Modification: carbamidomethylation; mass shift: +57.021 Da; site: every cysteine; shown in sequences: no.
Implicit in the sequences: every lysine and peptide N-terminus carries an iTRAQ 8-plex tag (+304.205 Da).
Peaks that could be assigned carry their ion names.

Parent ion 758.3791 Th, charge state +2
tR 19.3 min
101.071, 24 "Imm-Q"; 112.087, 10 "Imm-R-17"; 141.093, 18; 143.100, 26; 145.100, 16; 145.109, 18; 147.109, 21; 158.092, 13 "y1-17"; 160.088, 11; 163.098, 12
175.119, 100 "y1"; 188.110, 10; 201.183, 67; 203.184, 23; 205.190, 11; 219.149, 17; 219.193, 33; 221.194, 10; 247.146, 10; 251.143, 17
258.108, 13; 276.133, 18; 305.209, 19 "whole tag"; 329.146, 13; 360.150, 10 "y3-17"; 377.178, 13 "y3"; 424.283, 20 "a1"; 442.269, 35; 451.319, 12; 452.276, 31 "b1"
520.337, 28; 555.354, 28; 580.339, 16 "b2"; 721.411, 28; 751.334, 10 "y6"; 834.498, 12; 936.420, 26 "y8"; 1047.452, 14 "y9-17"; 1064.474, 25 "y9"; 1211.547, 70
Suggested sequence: FQGQCTISDR
Estimated confidence: 99%
Modified residues: only the fixed ones; Chemical formula: C56[13C]7H102N19[15N]O21S; Calculated mass: 1514.7454 Da; Explained intensity: 36%; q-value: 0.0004; Protein: Chorismate synthase (aroC, B0JWQ2); Taxon: Microcystis aeruginosa; Measured neutral mass: 1514.744 Da; Order not shown by the fragments: G3-Q4, C5-I7, S8-D9

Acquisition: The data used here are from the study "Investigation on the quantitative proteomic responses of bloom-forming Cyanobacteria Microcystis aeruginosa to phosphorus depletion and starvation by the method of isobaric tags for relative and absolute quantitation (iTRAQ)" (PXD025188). Organism(s): Microcystis aeruginosa. Conditions of this sample: strain: FACHB-905; material: cells; medium: BG-11 with varied phosphorus; time: 7 days; mixed conditions: phosphorus 5.4 mg/L (2 replicates), 0.054 mg/L (3 replicates), 0 mg/L (3 replicates); fraction: SCX fraction 5. The proteins had been digested by trypsin. Acquisition details: instrument Q Exactive HF, fragmentation HCD.